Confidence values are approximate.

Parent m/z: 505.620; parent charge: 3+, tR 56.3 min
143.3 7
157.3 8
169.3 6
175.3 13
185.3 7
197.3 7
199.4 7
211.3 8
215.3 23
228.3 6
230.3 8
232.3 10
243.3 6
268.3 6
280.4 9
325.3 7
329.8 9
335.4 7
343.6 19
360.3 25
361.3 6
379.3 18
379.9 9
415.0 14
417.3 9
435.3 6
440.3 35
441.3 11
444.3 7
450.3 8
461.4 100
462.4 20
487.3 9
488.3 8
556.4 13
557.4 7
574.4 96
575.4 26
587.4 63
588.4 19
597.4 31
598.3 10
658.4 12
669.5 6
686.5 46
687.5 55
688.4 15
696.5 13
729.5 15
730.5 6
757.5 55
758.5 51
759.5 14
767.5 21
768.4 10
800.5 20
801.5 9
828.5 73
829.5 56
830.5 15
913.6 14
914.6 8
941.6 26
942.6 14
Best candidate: ARPDFVAALLTQGR, 99%
PTMs: none
Elemental formula: C67H111N21O19
Explained intensity: 63%
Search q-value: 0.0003
Source protein: Uncharacterized protein (Tb08.26N11.110, Q582A8)
Measured neutral mass: 1513.838 Da
Order not shown by the fragments: A1-R2
Peak annotations:
143.3 7 ?
157.3 8 y1-H2O
169.3 6 ?
175.3 13 y1
185.3 7 ?
197.3 7 ?
199.4 7 ?
211.3 8 ?
215.3 23 ?
228.3 6 b2
230.3 8 ?
232.3 10 y2
243.3 6 ?
268.3 6 ?
280.4 9 ?
325.3 7 b3
329.8 9 ?
335.4 7 ?
343.6 19 ?
360.3 25 y3
361.3 6 y3 13C
379.3 18 b7++
379.9 9 y7++
415.0 14 b8++
417.3 9 ?
435.3 6 ?
440.3 35 b4
441.3 11 b4 13C
444.3 7 y4-NH3
450.3 8 ?
461.4 100 y4
462.4 20 y4 13C
487.3 9 ?
488.3 8 ?
556.4 13 y5-H2O
557.4 7 ?
574.4 96 y5
575.4 26 y5 13C
587.4 63 b5
588.4 19 b5 13C
597.4 31 ?
598.3 10 ?
658.4 12 a6
669.5 6 ?
686.5 46 b6
687.5 55 y6
688.4 15 y6 13C
696.5 13 ?
729.5 15 ?
730.5 6 ?
757.5 55 b7
758.5 51 ?
759.5 14 ?
767.5 21 ?
768.4 10 ?
800.5 20 ?
801.5 9 ?
828.5 73 b8
829.5 56 ?
830.5 15 ?
913.6 14 ?
914.6 8 ?
941.6 26 b9
942.6 14 b9 13C

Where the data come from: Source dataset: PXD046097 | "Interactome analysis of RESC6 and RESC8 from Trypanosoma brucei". The analysed material came from Trypanosoma brucei. Biotin labelling (100 µM, 20 min), mitochondrial isolation, streptavidin bead pulldown, SDS-aided on-bead precipitation and trypsin digestion; nano-LC on a 65 cm CSH C18 column, Orbitrap Fusion Lumos, DDA with HCD and ion trap MS2. Experimental condition: strain: procyclic form 29-13; material: mitochondrial extract; extract: streptavidin pulldown of biotinylated proteins; genotype: RESC6-TurboID, RESC14 RNAi. The proteins were cleaved with trypsin. How were the spectra acquired? On Orbitrap Fusion Lumos, using HCD. Fragment m/z values are accurate only to about 0.5.